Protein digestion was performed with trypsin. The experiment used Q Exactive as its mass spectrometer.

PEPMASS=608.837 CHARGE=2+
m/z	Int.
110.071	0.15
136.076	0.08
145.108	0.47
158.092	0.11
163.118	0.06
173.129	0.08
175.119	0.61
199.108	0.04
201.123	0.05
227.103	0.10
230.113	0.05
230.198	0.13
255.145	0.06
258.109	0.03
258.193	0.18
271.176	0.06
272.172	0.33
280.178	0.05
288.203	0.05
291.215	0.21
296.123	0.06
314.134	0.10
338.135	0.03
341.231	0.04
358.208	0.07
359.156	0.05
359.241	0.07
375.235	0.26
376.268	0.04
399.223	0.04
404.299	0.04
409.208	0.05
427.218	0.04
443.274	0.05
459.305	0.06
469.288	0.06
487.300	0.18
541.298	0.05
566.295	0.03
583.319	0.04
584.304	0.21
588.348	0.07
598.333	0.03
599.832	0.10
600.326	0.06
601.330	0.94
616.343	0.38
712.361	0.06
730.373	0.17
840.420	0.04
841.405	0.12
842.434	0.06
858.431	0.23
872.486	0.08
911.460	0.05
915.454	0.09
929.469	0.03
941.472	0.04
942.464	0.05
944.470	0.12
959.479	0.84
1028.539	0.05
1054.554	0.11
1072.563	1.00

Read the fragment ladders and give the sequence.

The precursor has m/z 608.837 and charge 2+, which gives a neutral mass of 1215.659 Da.

y series, reading in from the C-terminus, initial value water plus a proton (19.018):
y1 175.119: +156.101 = R
y2 288.203: +113.084 = L/I
y3 375.235: +87.032 = S
y5 601.330: +226.095 = perhaps E + P (order unknown)
y6 730.373: +129.043 = E
y7 858.431: +128.058 = Q
y8 959.479: +101.048 = T
Final y -> MH+: 257.19 = L/I with the terminal +144.10

The b ions, taken from the N-terminus, build up from a proton (1.007):
b1 258.193: +257.186 = L/I with the terminal +144.10
b2 359.241: +101.048 = T
b3 487.300: +128.059 = Q
b4 616.343: +129.043 = E
b6 842.434: +226.091 = perhaps E + P (order unknown)
b7 929.469: +87.035 = S
MH+ less water exceeds the last b ion by 269.19, corresponding to perhaps L/I + R (order unknown)

Putting the steps together: (itraq4)-LTQE(226.091 Da)SLR. This is not a full sequence. Any L could be I.

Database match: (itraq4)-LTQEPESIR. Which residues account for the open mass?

Gap 226.091 -> PE (226.095)
Total: 1215.658 Da calculated, 1215.659 Da from the precursor.

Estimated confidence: 0.99
Peaks accounted for: {"intact tag": 145.108, "y1-NH3": 158.092, "internal-SI-CO": 173.129, "y1": 175.119, "internal-EP-CO": 199.108, "internal-SI": 201.123, "internal-EP": 227.103, "internal-TQ": 230.113, "a1": 230.198, "internal-QE": 258.109, "b1": 258.193, "y2-NH3": 271.176, "y2": 288.203, "internal-PES-H2O": 296.123, "internal-PES": 314.134, "b2-H2O": 341.231, "y3-NH3": 358.208, "internal-TQE": 359.156, "b2": 359.241, "y3": 375.235, "internal-PESI": 427.218, "a3": 459.305, "b3-H2O": 469.288, "b3": 487.300, "y5-H2O": 583.319, "y5-NH3": 584.304, "a4": 588.348, "b4-H2O": 598.333, "precursor-H2O++": 599.832, "precursor-NH3++": 600.326, "y5": 601.330, "b4": 616.343, "y6-H2O": 712.361, "y6": 730.373, "y7-H2O": 840.420, "y7-NH3": 841.405, "b6": 842.434, "y7": 858.431, "b7-H2O": 911.460, "b7": 929.469, "y8-H2O": 941.472, "y8": 959.479}